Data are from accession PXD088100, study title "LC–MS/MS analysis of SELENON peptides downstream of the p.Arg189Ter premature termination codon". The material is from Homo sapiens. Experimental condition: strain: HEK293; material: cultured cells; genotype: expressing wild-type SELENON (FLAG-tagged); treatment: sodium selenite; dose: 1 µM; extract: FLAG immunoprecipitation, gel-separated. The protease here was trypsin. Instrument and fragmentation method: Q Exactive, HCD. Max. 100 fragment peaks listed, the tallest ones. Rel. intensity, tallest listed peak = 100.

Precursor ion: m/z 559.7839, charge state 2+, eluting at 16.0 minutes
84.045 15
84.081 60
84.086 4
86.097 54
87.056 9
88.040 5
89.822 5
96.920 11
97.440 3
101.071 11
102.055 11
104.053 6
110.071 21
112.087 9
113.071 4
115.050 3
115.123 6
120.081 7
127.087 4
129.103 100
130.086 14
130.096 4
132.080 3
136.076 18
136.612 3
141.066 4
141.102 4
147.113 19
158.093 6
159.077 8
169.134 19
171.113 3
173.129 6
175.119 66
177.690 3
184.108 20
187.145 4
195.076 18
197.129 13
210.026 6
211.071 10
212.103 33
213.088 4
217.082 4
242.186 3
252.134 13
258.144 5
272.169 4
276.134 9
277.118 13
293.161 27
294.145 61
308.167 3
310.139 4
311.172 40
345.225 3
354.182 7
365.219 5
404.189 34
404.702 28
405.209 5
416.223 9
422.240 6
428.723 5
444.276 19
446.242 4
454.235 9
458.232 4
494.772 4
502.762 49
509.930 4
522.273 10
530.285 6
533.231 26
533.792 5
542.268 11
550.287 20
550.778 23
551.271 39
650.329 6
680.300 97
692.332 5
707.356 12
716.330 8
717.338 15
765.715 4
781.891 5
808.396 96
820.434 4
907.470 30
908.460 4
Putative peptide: NPVKFEGGDR, 99%
Modifications: none
Molecular formula: C48H75N15O16
Calculated monoisotopic mass: 1117.5516 Da
Error: +1.5 ppm
Share of listed intensity explained: 60%
Backbone bonds with an ion: 7 of 9
Protein: Protein disulfide-isomerase A4 (PDIA4, P13667)
Protein positions: 613-622
Measured neutral mass: 1117.553 Da
Residues the ladder does not order: G7-D9
What each peak is:
m/z 84.05: Imm-E-H2O
m/z 84.08: Imm-K-NH3
m/z 87.06: a1
m/z 88.04: Imm-D
m/z 102.06: Imm-E
m/z 112.09: Imm-R-NH3
m/z 115.05: internal GG
m/z 120.08: Imm-F
m/z 158.09: y1-NH3
m/z 169.13: internal PV-CO
m/z 175.12: y1
m/z 184.11: a2
m/z 195.08: b2-NH3
m/z 197.13: internal PV
m/z 212.10: b2
m/z 277.12: internal FE
m/z 293.16: b3-H2O
m/z 294.15: b3-NH3
m/z 311.17: b3
m/z 404.19: y4
m/z 404.70: y7^2+
m/z 422.24: b4-NH3
m/z 454.24: y8^2+
m/z 502.76: y9^2+
m/z 533.23: y5
m/z 550.78: precursor-H2O^2+
m/z 551.27: precursor-NH3^2+
m/z 680.30: y6
m/z 808.40: y7
m/z 907.47: y8